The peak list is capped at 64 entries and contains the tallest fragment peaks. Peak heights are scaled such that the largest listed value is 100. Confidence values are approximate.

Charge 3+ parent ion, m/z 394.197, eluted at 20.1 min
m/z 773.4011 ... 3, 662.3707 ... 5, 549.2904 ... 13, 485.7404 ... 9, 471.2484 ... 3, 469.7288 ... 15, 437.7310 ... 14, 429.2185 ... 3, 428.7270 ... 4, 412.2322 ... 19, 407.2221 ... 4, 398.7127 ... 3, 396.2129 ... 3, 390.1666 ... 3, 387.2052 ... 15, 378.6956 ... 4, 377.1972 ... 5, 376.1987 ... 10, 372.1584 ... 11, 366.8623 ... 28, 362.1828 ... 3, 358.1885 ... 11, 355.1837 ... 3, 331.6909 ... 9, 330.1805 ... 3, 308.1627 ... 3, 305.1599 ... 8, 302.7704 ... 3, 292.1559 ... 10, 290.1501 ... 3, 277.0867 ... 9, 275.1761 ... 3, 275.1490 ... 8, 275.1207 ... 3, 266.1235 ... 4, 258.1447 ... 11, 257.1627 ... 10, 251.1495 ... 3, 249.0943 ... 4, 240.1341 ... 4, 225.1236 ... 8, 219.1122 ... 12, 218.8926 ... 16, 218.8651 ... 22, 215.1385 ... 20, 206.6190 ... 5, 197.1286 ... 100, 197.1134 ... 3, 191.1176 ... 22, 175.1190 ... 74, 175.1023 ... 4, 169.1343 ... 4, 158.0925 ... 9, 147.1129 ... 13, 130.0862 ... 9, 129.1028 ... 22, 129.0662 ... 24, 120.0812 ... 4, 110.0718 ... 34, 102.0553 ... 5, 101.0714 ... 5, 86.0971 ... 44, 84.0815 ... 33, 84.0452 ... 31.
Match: EIM[Oxidation]ELHHQK (very high)
Mods: oxidation on M3
Explained intensity: 46%
Bonds covered: 7 of 8
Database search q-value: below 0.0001
From protein: Superoxide dismutase [Mn], mitochondrial (Sod2, Q00637)
Species: Drosophila melanogaster
Residues whose order the peaks leave open: E1-I2
Annotated peaks:
m/z 773.4011 ... 3 y6-18, 662.3707 ... 5 y5, 549.2904 ... 13 y4, 485.7404 ... 9 ?, 471.2484 ... 3 ?, 469.7288 ... 15 y7^2+, 437.7310 ... 14 y7-64^2+, 429.2185 ... 3 ?, 428.7270 ... 4 ?, 412.2322 ... 19 y3, 407.2221 ... 4 ?, 398.7127 ... 3 ?, 396.2129 ... 3 y6^2+, 390.1666 ... 3 b3, 387.2052 ... 15 y6-18^2+, 378.6956 ... 4 ?, 377.1972 ... 5 ?, 376.1987 ... 10 ?, 372.1584 ... 11 b3-18, 366.8623 ... 28 ?, 362.1828 ... 3 ?, 358.1885 ... 11 ?, 355.1837 ... 3 ?, 331.6909 ... 9 y5^2+, 330.1805 ... 3 ?, 308.1627 ... 3 ?, 305.1599 ... 8 ?, 302.7704 ... 3 ?, 292.1559 ... 10 ?, 290.1501 ... 3 ?, 277.0867 ... 9 ?, 275.1761 ... 3 y2, 275.1490 ... 8 y4^2+, 275.1207 ... 3 ?, 266.1235 ... 4 ?, 258.1447 ... 11 y2-17, 257.1627 ... 10 y2-18, 251.1495 ... 3 ?, 249.0943 ... 4 ?, 240.1341 ... 4 ?, 225.1236 ... 8 b2-18, 219.1122 ... 12 ?, 218.8926 ... 16 ?, 218.8651 ... 22 ?, 215.1385 ... 20 a2, 206.6190 ... 5 y3^2+, 197.1286 ... 100 ?, 197.1134 ... 3 ?, 191.1176 ... 22 ?, 175.1190 ... 74 ?, 175.1023 ... 4 ?, 169.1343 ... 4 ?, 158.0925 ... 9 ?, 147.1129 ... 13 y1, 130.0862 ... 9 y1-17, 129.1028 ... 22 y1-18, 129.0662 ... 24 ?, 120.0812 ... 4 ?, 110.0718 ... 34 Imm-H, 102.0553 ... 5 a1, 101.0714 ... 5 Imm-Q, 86.0971 ... 44 Imm-L/I, 84.0815 ... 33 Imm-K-17, 84.0452 ... 31 Imm-E-18.

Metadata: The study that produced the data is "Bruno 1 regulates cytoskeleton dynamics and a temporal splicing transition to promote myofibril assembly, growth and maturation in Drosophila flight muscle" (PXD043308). The material is from Drosophila melanogaster. The proteins underwent trypsin digestion. The spectra come from Q Exactive HF, and fragmentation was by HCD.